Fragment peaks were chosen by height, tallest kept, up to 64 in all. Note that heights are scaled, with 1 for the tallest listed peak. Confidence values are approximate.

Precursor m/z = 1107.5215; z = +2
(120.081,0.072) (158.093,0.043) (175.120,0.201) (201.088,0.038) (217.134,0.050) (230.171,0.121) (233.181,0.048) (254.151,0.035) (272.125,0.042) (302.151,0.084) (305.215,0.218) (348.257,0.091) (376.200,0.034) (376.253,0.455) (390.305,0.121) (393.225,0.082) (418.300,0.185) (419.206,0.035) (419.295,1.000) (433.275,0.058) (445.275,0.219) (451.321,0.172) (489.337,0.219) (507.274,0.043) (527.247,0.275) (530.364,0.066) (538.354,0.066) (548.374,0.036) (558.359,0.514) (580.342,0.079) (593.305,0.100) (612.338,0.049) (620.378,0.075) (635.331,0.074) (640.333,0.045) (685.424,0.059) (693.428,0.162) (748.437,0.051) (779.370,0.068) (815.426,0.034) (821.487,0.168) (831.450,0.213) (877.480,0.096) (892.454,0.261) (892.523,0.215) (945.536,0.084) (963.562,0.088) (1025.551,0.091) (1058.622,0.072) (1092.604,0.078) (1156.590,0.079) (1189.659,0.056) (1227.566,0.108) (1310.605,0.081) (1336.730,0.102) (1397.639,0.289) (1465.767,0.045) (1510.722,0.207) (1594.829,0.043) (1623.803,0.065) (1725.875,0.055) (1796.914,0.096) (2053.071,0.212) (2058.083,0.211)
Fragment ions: 175.120: y1 +R, 393.225: y3 +FA, 593.305: y5 +AE, 779.370: y7 +GE, 892.454: y8 +L, 1227.566: y11 +GYD, 376.253: b1 +[TMTpro]-A, 527.247: b2 +C[Trioxidation], 640.333: b3 +L, 158.093: y1-NH3, 376.200: y3-NH3, 1310.605: y12-CH4SO, 1397.639: y13-CH4SO, 1510.722: y14-CH4SO, 1623.803: y15-CH4SO, 348.257: a1, 612.338: a3, 120.081: immonium F, 305.215: tag ion
Ranked matches: {"[TMTpro]-AC[Trioxidation]LISM[Oxidation]GYDLGEAEFAR": "probable, 90%"}
Mods: a TMTpro tag on the N-terminus, trioxidation on C2 and oxidation on M6
Monoisotopic mass: 2213.0305 Da
Error: -0.9 ppm
Explained intensity: 33%
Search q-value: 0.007
Taxon: Homo sapiens
Precursor neutral mass: 2213.028 Da
Stretches of unproven order: I4-M6, G7-D9, G11-E12, A13-E14, F15-A16

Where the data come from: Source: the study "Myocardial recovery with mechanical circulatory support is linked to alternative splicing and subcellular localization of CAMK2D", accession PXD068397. Sample: Homo sapiens. Digestion of the proteins employed trypsin. The data come from Q Exactive HF-X. Peaks come from MaxQuant's processed lists, in which most multiply charged fragments are given as 1+.